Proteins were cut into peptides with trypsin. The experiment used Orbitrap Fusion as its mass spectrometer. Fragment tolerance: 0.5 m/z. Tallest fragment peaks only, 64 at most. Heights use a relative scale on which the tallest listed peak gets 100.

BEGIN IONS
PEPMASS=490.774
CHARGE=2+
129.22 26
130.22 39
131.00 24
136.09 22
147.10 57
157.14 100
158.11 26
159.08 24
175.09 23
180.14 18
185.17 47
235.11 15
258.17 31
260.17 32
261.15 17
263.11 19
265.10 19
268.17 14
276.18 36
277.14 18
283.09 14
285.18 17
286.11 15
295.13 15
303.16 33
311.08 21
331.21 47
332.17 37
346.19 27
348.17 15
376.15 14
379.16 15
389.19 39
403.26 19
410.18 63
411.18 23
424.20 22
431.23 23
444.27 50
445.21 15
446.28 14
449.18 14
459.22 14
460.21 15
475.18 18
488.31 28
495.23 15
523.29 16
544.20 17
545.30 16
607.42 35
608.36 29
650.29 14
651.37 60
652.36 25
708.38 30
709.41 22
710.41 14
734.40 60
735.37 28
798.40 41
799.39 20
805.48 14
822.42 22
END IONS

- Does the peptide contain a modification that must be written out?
  No, nothing to report.

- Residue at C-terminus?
  It is lysine (K).

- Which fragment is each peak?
  Imm-Y at 136.09, y1 at 147.10, b2 at 159.08, y2 at 260.17, y3 at 331.21, y4 at 444.27, y4 isotope at 445.21, y5 at 607.42, b6 at 650.29, y6 at 708.38, y7 at 822.42

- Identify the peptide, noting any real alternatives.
  ASNTYLALK - secure, 99%

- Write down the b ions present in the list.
  b2 and b6.

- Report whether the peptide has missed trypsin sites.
  No missed cleavages.